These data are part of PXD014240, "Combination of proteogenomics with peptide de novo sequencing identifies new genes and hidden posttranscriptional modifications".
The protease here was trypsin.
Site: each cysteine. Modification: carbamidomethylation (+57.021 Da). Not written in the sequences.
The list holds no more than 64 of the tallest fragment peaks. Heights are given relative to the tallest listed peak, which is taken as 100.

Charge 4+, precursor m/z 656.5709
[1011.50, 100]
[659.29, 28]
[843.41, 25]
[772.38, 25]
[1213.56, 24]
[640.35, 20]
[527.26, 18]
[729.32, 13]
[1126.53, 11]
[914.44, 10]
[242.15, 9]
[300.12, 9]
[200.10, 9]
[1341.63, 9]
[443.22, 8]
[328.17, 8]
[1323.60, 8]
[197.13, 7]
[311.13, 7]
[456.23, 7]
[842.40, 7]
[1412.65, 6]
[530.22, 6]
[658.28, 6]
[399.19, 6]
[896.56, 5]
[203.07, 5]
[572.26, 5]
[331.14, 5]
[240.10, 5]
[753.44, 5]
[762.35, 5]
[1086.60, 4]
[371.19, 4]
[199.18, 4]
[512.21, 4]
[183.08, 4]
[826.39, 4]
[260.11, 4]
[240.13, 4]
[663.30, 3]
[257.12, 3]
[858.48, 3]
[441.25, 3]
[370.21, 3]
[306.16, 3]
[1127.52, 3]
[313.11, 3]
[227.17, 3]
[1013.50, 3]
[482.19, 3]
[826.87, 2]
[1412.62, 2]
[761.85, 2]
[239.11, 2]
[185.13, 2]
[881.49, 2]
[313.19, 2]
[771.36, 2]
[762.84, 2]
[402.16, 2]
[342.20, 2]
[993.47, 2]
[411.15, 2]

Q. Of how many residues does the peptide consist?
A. Residues: 24.

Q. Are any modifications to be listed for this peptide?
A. Modifications to report: none.

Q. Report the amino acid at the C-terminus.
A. Arginine, written R.

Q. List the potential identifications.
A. SDPVMQAILQQAQSDPAALSEHMR
Confidence in the match: very high, 99%

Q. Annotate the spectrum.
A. 185.13 [internal-AI], 197.13 [internal-PV], 199.18 [internal-IL-CO], 200.10 [internal-QA], 203.07 [b2], 227.17 [internal-IL], 240.13 [internal-PAA], 242.15 [internal-LQ], 257.12 [internal-QQ], 260.11 [internal-MQ], 300.12 [b3], 306.16 [y2], 313.19 [internal-QAI], 331.14 [internal-MQA], 370.21 [internal-LQQ], 371.19 [a4], 399.19 [b4], 402.16 [internal-AQSD], 441.25 [internal-LQQA], 443.22 [y3], 456.23 [internal-PVMQ], 512.21 [b5-H2O], 527.26 [internal-PVMQA], 530.22 [b5], 572.26 [y4], 658.28 [b6], 659.29 [y5], 729.32 [b7], 761.85 [y14-H2O^2], 762.35 [y14-NH3^2], 772.38 [y6], 826.39 [y7-NH3], 842.40 [b8], 843.41 [y7], 914.44 [y8], 1011.50 [y9], 1126.53 [y10], 1213.56 [y11], 1323.60 [y12-H2O], 1341.63 [y12], 1412.65 [y13]

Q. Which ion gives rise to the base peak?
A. m/z 1011.50 is due to y9, that is, the last 9 residues (PAALSEHMR), charge 1+.

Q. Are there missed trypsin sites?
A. No missed sites.

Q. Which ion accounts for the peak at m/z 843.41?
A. The ion observed at m/z 843.41 is y7. It represents the last 7 residues (ALSEHMR), charge 1+.